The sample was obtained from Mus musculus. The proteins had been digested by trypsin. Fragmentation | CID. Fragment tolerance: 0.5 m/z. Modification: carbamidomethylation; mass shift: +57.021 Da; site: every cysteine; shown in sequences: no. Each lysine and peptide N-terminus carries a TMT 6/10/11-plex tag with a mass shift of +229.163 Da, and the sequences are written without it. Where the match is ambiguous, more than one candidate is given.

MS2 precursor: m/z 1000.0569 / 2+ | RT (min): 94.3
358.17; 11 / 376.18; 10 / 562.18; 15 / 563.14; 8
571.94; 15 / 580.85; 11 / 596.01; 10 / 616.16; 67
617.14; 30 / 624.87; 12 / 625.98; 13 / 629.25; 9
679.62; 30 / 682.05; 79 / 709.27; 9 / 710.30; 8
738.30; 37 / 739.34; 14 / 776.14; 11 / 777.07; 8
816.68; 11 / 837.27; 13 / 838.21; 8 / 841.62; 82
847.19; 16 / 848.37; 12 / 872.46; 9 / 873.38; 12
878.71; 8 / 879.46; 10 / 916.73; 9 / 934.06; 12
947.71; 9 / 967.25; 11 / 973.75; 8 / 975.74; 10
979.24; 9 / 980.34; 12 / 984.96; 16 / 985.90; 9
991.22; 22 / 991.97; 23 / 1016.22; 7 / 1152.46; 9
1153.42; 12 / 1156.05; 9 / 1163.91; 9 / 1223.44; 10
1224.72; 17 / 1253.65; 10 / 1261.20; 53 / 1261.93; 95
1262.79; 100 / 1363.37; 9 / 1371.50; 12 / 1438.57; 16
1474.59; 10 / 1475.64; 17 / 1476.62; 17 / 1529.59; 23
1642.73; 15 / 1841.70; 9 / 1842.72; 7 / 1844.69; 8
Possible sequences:
1. QIGTFASVEQFWK (0.90)
Elemental formula: C89[13C]8H145N19[15N]2O24 | Theoretical neutral mass: 1998.0980 Da | Precursor error: +0.6 ppm | Explained intensity: 12% | Backbone bonds with an ion: 8 of 12 | Source protein: Eukaryotic translation initiation factor 4E type 2 (Eif4e2, Q8BMB3) | Location: 84-96 | Species: Mus musculus
Peak labels: 358.17 b1, 376.18 y1, 562.18 y2, 629.25 b4, 709.27 y3, 776.14 b5, 837.27 y4, 838.21 y4 13C, 847.19 b6, 991.22 parent-H2O²⁺, 1016.22 b8-NH3, 1152.46 y7, 1223.44 y8